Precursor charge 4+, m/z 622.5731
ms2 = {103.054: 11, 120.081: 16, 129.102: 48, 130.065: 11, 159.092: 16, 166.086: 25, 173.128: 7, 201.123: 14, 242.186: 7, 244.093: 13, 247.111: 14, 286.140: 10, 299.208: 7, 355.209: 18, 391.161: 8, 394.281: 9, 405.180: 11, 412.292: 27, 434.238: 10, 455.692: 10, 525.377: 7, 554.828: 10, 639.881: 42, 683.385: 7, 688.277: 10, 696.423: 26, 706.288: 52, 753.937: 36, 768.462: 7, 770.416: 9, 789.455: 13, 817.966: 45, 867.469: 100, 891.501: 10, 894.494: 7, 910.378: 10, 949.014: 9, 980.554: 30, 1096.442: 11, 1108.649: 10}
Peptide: VM[Oxidation]GTWDFGADLGLKLPSNTLHAK - 0.99
Precursor mass error: +0.2 ppm; Explained intensity: 87%; Source protein: Aldehyde oxidoreductase (SMUL_2101, A0AA86AMD8); Protein positions: 189-211; Protein's organism: Sulfurospirillum multivorans; Order not shown by the fragments: V1-M2, G3-T4, G12-L13, N18-L20, H21-K23
Identified fragments: immonium F 120.081 | y1-H2O 129.102 | immonium W 159.092 | y2-NH3 201.123 | int(LK) 242.186 | int(GAD) 244.093 | b2 247.111 | int(DLG) 286.140 | int(GLK) 299.208 | y3 355.209 | int(DFGA) 391.161 | b4 405.180 | int(LGLK) 412.292 | y8++ 434.238 | y10++ 554.828 | y12++ 639.881 | y6 683.385 | b6-H2O 688.277 | y13++ 696.423 | b6 706.288 | y14++ 753.937 | y7 770.416 | y15++ 789.455 | y16++ 817.966 | y8 867.469 | y17++ 891.501 | b8 910.378 | y18++ 949.014 | y9 980.554 | b10 1096.442 | y10 1108.649

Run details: Organisms in this study: Sulfurospirillum multivorans and Sulfurospirillum cavolei NBRC 109482. The proteins were cleaved with trypsin. The peptide ions were fragmented by HCD; the mass spectrometer was Orbitrap Fusion.